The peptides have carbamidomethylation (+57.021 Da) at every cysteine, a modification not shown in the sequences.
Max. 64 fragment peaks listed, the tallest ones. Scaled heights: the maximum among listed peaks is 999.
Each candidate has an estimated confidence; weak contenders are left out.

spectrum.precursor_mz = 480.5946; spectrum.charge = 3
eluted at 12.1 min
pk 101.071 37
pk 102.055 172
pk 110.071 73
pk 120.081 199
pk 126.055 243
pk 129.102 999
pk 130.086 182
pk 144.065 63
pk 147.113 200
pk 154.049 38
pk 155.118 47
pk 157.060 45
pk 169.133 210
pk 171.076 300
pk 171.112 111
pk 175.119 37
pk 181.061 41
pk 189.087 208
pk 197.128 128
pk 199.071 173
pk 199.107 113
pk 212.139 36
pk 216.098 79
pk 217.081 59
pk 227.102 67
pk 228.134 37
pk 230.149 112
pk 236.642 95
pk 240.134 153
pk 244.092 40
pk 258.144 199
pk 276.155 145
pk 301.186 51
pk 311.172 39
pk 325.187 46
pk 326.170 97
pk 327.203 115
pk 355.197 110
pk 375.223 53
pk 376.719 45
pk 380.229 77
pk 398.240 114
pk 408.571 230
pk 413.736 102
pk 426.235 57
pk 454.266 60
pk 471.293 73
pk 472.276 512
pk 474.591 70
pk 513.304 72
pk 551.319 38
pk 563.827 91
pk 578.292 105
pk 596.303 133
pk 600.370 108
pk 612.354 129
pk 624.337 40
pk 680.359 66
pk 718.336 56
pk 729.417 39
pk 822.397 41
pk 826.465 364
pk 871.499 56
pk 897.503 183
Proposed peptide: ESPTKAPEKPVEK
Confidence in the match: 99%
Mods: none
Elemental formula: C63H106N16O22
Precursor error: -3.3 ppm
Intensity explained: 76%
Cleavages seen: 11 of 12
Protein match: Microtubule-associated protein futsch,Electromotor neuron-associated protein 2 (MEDL_48354, A0A8S3TQ29)
Residues: 565-577
Observed mass: 1438.762 Da
Order not fixed by the main ion series: E1-S2
What each peak is: 102.055 is a1; 129.102 is y1-18; 130.086 is y1-17; 147.113 is y1; 169.133 is int(PV-28); 171.112 is int(PT-28); 189.087 is a2; 197.128 is int(PV); 199.071 is b2-18; 199.107 is int(PT); 212.139 is int(TK-18); 217.081 is b2; 227.102 is int(PE); 230.149 is int(TK); 236.642 is y4(2+); 258.144 is y2-18; 276.155 is y2; 301.186 is int(TKA); 326.170 is int(PVE); 327.203 is int(PTK); 355.197 is int(PEK); 375.223 is y3; 398.240 is int(PTKA); 408.571 is y11(3+); 413.736 is y7(2+); 426.235 is int(KAPE); 454.266 is y4-18; 472.276 is y4; 474.591 is precursor-18(3+); 513.304 is y9(2+); 551.319 is int(PEKPV); 563.827 is y10(2+); 596.303 is b6-18; 600.370 is y5; 612.354 is y11(2+); 624.337 is int(PTKAPE); 680.359 is int(PEKPVE); 729.417 is y6; 822.397 is b8-18; 826.465 is y7; 897.503 is y8

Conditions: Organism(s): Mytilus edulis. Proteolysis was carried out with trypsin. Instrument used: Q Exactive.